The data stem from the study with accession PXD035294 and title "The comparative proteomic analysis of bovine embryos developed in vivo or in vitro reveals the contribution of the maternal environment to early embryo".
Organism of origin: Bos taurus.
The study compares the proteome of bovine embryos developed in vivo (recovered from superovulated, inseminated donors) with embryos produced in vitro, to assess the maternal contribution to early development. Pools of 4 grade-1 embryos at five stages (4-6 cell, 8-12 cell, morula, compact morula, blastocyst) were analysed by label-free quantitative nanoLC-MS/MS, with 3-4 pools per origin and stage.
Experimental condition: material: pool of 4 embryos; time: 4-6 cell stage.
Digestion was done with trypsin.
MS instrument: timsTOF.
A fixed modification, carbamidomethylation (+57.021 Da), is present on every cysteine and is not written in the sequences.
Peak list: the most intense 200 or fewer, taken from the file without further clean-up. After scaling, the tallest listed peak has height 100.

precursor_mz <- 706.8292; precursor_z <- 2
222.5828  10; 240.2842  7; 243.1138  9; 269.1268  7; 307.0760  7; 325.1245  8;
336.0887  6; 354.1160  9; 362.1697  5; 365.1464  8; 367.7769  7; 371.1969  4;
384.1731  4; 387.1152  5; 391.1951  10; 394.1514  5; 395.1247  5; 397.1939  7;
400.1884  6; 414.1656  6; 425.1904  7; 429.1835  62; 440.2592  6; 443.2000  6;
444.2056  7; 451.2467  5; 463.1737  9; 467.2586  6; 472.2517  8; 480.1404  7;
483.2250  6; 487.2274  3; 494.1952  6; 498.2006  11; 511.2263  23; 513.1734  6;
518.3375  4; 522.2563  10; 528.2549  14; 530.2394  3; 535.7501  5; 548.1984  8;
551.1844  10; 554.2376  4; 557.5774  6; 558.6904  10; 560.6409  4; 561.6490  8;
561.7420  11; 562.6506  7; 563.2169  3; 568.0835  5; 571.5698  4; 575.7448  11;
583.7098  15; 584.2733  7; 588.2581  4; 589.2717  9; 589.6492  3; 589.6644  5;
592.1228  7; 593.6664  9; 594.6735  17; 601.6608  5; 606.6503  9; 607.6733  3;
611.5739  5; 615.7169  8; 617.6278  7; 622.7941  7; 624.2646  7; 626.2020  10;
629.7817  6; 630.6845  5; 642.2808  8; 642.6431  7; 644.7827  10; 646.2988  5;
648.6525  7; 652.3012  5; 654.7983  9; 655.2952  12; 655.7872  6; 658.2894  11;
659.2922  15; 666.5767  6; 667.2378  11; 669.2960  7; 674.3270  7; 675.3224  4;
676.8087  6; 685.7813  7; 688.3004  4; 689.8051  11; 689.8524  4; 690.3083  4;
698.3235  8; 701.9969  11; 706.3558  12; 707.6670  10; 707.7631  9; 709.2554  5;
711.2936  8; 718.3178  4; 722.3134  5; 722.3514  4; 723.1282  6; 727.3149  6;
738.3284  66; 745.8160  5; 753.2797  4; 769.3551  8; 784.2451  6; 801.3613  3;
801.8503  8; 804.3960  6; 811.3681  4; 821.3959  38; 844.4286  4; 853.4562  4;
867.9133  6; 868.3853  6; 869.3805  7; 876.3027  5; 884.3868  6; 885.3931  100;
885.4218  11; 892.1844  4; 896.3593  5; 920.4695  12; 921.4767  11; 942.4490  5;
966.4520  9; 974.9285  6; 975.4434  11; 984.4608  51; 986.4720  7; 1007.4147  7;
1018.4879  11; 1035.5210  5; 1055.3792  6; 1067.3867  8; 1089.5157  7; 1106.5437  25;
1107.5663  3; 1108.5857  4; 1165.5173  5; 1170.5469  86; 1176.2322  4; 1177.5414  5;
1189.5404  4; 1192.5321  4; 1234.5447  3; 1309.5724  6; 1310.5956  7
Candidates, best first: {"NQWVFSEM[Oxidation]DLK": 0.99}
Theoretical neutral mass: 1411.6442 Da
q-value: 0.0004
Taxon: Bos taurus
Order not shown by the fragments: N1-Q2, S6-E7, M8-K11
Ion assignments:
y7: 885.3931
y9: 1170.5469
y6: 738.3284
b3: 429.1835
y8: 984.4608
y7-CH4SO: 821.3959
y9-CH4SO: 1106.5437
b4-NH3: 511.2263
b4: 528.2549
y8-CH4SO: 920.4695
y8-CH4SO iso1: 921.4767
b5-NH3: 658.2894
y4: 522.2563
y8-H2O: 966.4520
y6-CH4SO: 674.3270
y7++: 443.2000